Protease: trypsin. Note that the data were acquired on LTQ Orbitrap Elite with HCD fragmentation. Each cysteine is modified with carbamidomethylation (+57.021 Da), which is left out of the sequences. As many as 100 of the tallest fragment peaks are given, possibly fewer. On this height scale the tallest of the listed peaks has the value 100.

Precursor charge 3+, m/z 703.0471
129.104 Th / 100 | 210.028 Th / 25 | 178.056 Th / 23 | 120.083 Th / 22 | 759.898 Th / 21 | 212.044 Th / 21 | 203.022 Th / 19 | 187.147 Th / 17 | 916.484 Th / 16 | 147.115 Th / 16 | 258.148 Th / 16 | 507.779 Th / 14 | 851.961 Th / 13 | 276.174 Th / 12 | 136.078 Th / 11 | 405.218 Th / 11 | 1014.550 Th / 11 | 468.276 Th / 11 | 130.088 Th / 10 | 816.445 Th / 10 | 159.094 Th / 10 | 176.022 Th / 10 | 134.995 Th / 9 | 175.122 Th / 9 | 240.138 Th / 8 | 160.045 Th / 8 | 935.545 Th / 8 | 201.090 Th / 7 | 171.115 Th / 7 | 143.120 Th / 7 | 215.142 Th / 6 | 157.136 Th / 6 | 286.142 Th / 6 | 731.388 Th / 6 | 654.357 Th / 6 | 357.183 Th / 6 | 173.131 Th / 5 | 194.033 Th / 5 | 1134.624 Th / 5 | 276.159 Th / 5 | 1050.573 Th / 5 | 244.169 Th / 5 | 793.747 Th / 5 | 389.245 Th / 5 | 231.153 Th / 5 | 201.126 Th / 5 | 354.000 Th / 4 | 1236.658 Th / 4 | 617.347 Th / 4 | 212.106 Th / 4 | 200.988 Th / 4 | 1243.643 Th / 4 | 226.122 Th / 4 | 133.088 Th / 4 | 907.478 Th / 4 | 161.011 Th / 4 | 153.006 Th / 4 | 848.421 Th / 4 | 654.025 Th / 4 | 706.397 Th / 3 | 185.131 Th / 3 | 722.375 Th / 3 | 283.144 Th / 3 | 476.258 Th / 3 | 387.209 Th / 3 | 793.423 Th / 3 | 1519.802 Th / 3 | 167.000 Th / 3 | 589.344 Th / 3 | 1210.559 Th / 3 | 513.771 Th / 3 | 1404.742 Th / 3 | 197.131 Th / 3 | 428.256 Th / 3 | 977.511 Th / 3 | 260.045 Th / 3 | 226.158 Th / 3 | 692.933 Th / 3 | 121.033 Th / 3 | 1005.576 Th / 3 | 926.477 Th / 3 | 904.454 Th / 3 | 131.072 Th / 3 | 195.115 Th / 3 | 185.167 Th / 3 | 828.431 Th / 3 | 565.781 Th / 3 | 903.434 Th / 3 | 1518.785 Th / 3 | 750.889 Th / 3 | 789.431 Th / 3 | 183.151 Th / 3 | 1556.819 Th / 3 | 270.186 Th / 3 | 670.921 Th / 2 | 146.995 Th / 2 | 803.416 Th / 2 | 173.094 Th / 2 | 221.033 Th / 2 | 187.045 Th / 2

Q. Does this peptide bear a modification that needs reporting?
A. None.

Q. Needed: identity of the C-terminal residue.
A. Lysine [K].

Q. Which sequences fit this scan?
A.
1. FKEALGGPAWDYRNIIEK, probability 90%

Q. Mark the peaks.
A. 129.104 [y1-H2O]; 120.083 [Imm-F]; 759.898 [y13++]; 916.484 [b16++]; 147.115 [y1]; 258.148 [y2-H2O]; 851.961 [y15++]; 276.174 [b2]; 136.078 [Imm-Y]; 405.218 [b3]; 468.276 [y7++]; 130.088 [y1-NH3]; 816.445 [y14++]; 159.094 [Imm-W]; 935.545 [y7]; 731.388 [y12++]; 654.357 [y17+++ iso1]; 276.159 [y2]; 1050.573 [y8]; 389.245 [y3]; 1236.658 [y9]; 212.106 [internal-GGP]; 226.122 [internal-GPA]; 907.478 [b16-H2O++]; 654.025 [y17+++]; 283.144 [internal-GGPA]; 476.258 [b4]; 387.209 [b3-H2O]; 1519.802 [y13 iso1]; 589.344 [b5]; 1404.742 [y11]; 1518.785 [y13]; 750.889 [y13-H2O++]